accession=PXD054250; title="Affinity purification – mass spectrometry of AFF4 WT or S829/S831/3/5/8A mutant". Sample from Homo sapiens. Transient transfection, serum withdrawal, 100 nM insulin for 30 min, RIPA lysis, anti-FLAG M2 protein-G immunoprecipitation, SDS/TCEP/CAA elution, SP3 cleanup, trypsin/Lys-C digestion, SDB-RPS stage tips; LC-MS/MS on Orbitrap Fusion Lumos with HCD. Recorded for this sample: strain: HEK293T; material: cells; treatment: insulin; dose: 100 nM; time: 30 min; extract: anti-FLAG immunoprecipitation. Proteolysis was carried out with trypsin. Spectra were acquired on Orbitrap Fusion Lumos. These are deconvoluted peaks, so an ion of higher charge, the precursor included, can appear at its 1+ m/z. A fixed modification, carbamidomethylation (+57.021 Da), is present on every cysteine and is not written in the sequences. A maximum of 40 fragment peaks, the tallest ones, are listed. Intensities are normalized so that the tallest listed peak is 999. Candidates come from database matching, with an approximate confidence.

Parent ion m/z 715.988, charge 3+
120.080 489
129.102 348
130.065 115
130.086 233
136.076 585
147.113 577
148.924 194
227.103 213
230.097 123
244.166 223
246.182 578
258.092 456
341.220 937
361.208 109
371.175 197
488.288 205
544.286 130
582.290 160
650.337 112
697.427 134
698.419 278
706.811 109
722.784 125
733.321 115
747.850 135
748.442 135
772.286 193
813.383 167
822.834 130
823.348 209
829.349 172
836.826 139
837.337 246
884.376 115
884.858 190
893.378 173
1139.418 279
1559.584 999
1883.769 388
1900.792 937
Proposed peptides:
- DQMQQQLNDYEQLLDVK plus a potassium ion in place of a proton (+37.956 Da), site not determined (40%)
Neutral mass: 2144.942 Da
Explained peaks:
y(1)-H2O	129.102
y(1)-NH3	130.086
Imm-Y	136.076
y(1)	147.113
y(2)	246.182
y(3)	361.208
y(6)-H2O	697.427
y(13)-H2O 2+	813.383
b(9)	1139.418
b(12)	1559.584
b(15)-NH3	1883.769
b(15)	1900.792